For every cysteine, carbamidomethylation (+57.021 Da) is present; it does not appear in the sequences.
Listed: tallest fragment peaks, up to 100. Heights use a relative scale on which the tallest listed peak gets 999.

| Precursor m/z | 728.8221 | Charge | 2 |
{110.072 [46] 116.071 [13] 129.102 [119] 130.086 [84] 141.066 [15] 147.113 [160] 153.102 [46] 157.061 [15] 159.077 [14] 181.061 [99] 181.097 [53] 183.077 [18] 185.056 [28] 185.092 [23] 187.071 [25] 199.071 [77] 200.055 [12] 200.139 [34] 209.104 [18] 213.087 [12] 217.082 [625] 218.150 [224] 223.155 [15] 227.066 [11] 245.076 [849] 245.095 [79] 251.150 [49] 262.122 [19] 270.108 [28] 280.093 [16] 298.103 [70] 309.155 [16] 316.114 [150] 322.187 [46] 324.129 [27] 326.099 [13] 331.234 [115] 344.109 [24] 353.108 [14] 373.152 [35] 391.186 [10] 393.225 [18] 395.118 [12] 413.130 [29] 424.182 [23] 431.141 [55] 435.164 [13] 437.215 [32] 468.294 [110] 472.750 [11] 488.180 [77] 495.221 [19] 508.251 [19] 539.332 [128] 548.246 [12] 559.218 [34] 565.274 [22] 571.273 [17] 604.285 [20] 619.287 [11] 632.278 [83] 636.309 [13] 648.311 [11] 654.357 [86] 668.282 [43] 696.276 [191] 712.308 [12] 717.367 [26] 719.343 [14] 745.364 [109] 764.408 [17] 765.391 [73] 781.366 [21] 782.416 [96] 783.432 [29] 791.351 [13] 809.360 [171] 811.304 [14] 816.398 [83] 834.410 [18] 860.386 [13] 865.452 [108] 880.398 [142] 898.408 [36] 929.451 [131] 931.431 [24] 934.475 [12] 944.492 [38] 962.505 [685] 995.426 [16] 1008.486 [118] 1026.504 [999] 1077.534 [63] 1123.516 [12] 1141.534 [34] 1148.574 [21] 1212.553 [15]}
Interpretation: DEADPM(ox)QDAHLAK (0.99)
Mods: oxidation on M6 | Chemical formula: C59H93N17O24S | Calculated mass: 1455.6300 Da | Intensity explained: 79% | Observed mass: 1455.630 Da | Stretches of unproven order: D1-E2
Peak labels:
110.072 imm(H)
129.102 y1-H2O
130.086 y1-NH3
147.113 y1
159.077 int. AD-CO
185.092 int. DP-CO
187.071 int. AD
200.139 y2-H2O
209.104 int. AH
213.087 int. DP
217.082 a2
218.150 y2
223.155 int. HL-CO
227.066 b2-H2O
245.076 b2
245.095 int. PM(ox)
251.150 int. HL
298.103 b3-H2O
316.114 b3
322.187 int. AHL
324.129 int. DAH
331.234 y3
373.152 int. PM(ox)Q
393.225 int. AHLA
413.130 b4-H2O
431.141 b4
437.215 int. DAHL
468.294 y4
488.180 int. DPM(ox)Q
539.332 y5
559.218 int. PM(ox)QDA
571.273 y10++
654.357 y6
696.276 int. PM(ox)QDAH
764.408 y7-H2O
765.391 y7-NH3
782.416 y7
865.452 y8-CH4SO
929.451 y8
962.505 y9-CH4SO
1008.486 y9-H2O
1026.504 y9
1077.534 y10-CH4SO
1123.516 y10-H2O
1141.534 y10
1148.574 y11-CH4SO

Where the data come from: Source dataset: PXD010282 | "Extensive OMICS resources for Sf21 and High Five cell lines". The study's record names Spodoptera frugiperda and Trichoplusia ni. Sample conditions: strain: Sf21; material: cells; extract: tryptic peptides, high pH reversed-phase prefractionated; method: MaxQuant Andromeda peak list, HCD FTMS. The protease used was trypsin. These are deconvoluted peaks, so an ion of higher charge, the precursor included, can appear at its 1+ m/z.